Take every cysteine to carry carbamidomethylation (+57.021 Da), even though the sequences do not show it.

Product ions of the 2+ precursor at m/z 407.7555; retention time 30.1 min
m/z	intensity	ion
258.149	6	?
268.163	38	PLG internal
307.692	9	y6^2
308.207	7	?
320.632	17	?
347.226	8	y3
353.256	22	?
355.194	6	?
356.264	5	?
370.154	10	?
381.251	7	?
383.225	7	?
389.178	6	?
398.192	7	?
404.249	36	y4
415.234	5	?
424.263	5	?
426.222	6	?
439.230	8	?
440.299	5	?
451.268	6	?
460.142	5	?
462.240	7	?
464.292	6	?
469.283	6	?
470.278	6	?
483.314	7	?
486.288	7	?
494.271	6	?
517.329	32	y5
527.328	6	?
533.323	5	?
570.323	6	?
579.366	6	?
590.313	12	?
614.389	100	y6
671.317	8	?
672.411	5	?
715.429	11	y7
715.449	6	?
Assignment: VTPLGISK
Match probability: 99%
Monoisotopic mass: 813.4960 Da; Matched intensity: 50%; Bonds covered: 5 of 7; Precursor neutral mass: 813.496 Da

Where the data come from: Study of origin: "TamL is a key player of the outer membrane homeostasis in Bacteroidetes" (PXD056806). Sample species: Flavobacterium johnsoniae. Proteolysis: trypsin. Data acquired on timsTOF Pro.